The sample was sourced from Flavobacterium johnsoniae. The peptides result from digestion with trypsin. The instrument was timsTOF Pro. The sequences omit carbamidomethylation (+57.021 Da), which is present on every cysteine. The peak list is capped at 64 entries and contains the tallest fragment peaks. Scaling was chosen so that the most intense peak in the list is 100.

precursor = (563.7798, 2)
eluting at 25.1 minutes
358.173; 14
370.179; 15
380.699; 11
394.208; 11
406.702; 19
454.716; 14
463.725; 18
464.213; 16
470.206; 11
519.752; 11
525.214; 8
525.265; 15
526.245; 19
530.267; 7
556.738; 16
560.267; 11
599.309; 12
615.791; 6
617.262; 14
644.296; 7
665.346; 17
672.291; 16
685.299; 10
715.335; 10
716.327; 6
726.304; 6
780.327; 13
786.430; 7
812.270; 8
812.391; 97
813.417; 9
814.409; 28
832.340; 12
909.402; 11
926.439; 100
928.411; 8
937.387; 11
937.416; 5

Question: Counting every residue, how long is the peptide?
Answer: Its length is 10 residues.

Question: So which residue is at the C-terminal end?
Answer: Lysine (K).

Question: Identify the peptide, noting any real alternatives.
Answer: TVNPANYGYK
Confidence: confident

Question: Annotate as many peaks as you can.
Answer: 530.267 y4, 644.296 y5, 715.335 y6, 358.173 y6++, 812.391 y7, 406.702 y7++, 926.439 y8, 463.725 y8++, 909.402 y8-NH3, 394.208 b4-H2O